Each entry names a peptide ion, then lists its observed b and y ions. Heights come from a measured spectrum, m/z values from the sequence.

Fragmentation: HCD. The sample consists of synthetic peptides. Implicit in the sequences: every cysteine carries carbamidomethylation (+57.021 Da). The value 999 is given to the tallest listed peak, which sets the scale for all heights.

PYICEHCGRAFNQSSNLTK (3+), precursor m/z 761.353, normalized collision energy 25
1092.9993: I = 362 "y18(2+)"
1068.4729: I = 102 "b18(2+)"
1017.9491: I = 201 "b17(2+)"
1011.4677: I = 999 "y17(2+)"
961.4070: I = 353 "b16(2+)"
960.3702: I = 55 "b7"
954.9256: I = 894 "y16(2+)"
904.3856: I = 46 "b15(2+)"
891.4531: I = 48 "y8"
874.9103: I = 235 "y15(2+)"
860.8696: I = 39 "b14(2+)"
817.3536: I = 91 "b13(2+)"
810.3890: I = 351 "y14(2+)"
800.3396: I = 47 "b6"
753.3243: I = 50 "b12(2+)"
741.8596: I = 182 "y13(2+)"
696.3028: I = 45 "b11(2+)"
663.2807: I = 58 "b5"
661.8442: I = 113 "y12(2+)"
649.3515: I = 34 "y6"
633.3335: I = 38 "y11(2+)"
622.7686: I = 50 "b10(2+)"
587.2501: I = 49 "b9(2+)"
562.3195: I = 37 "y5"
534.2381: I = 45 "b4"
374.2074: I = 165 "b3"
261.1234: I = 618 "b2"
248.1605: I = 211 "y2"
147.1128: I = 138 "y1"

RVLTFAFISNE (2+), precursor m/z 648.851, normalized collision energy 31
1149.6415: I = 52 "b10"
1035.5986: I = 213 "b9"
948.5665: I = 543 "b8"
835.4825: I = 999 "b7"
688.4141: I = 570 "b6"
617.3770: I = 119 "b5"
609.2878: I = 19 "y5"
518.3029: I = 55 "b9(2+)"
474.7869: I = 28 "b8(2+)"
470.3085: I = 55 "b4"
462.2195: I = 61 "y4"
418.2449: I = 92 "b7(2+)"
369.2609: I = 50 "b3"
349.1354: I = 268 "y3"
344.7107: I = 92 "b6(2+)"
309.1921: I = 8 "b5(2+)"
262.1034: I = 300 "y2"
256.1768: I = 19 "b2"
148.0604: I = 136 "y1"

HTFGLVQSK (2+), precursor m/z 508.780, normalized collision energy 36
879.4935: I = 298 "y8"
870.4468: I = 27 "b8"
783.4148: I = 52 "b7"
778.4457: I = 398 "y7"
655.3562: I = 325 "b6"
631.3774: I = 255 "y6"
574.3559: I = 66 "y5"
556.2878: I = 566 "b5"
461.2718: I = 311 "y4"
443.2037: I = 157 "b4"
386.1823: I = 29 "b3"
362.2034: I = 406 "y3"
328.1818: I = 18 "b6(2+)"
239.1139: I = 999 "b2"
234.1448: I = 718 "y2"
147.1128: I = 386 "y1"